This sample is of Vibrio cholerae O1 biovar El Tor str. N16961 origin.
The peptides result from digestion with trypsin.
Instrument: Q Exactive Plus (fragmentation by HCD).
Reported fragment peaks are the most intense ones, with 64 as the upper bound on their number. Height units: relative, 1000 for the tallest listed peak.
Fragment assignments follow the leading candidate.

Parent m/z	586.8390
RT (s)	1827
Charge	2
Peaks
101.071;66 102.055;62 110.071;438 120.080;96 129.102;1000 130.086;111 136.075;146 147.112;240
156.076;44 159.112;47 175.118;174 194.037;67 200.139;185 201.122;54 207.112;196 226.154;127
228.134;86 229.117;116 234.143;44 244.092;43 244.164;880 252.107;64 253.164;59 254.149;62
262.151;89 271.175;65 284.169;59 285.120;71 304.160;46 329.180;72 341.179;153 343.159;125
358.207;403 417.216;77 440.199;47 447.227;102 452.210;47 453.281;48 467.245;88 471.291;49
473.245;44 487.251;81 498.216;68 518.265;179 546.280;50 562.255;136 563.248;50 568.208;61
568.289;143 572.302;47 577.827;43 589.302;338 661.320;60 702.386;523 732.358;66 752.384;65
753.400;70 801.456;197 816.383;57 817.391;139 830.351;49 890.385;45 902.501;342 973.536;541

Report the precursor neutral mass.
1171.663 Da, found by subtracting 1.00728 from the m/z and multiplying the difference by 2.

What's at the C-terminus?
Arginine [R].

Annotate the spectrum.
973.54  y11
702.39  y8
902.50  y10
589.30  y7
801.46  y9
200.14  b2
518.27  y6
175.12  y1
417.22  y5
271.18  b3
254.15  b3-17
253.16  b3-18
471.29  b5
453.28  b5-18
577.83  p-18^2+

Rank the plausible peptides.
AKATVLATGGAGR, probability 0.99

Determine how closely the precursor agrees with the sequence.
m/z (calc) = 586.8409; error = -3.3 ppm.

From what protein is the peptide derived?
Succinate dehydrogenase flavoprotein subunit (VC_2089, Q9KQB1), residues 195 to 207.

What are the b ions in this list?
b2, b3 and b5.